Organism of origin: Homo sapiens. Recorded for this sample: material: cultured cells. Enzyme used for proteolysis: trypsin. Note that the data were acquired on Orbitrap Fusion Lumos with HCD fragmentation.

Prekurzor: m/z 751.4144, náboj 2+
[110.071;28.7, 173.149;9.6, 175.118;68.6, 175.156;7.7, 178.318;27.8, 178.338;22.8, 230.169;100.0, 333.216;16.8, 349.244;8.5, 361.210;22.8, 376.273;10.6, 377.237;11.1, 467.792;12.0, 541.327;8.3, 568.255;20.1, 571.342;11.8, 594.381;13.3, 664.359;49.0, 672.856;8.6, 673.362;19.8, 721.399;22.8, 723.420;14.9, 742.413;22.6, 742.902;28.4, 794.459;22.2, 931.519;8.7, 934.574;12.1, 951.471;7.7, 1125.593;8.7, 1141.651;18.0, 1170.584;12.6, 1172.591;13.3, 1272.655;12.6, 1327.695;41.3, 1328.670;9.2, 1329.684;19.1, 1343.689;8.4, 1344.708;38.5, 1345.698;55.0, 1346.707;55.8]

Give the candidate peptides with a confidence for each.
* [TMT6plex]-FAK[TMT6plex]EFMDR (confidence 85%)

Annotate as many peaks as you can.
175.118 y1, 230.169 whole tag, 349.244 a1, 377.237 b1, 467.792 b4++, 541.327 b5++, 568.255 y4, 664.359 b7++, 742.413 precursor-H2O++, 742.902 precursor-NH3++, 934.574 b4, 1125.593 y7, 1327.695 b7

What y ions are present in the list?
y1, y4 and y7.

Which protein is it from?
Trifunctional purine biosynthetic protein adenosine-3 (GART, P22102), residues 109 to 116.

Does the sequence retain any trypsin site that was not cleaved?
The peptide has 1, after K3.

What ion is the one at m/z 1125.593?
Ion: y7. m/z: 1125.593. Corresponds to the last 7 residues (AKEFMDR), charge 1+.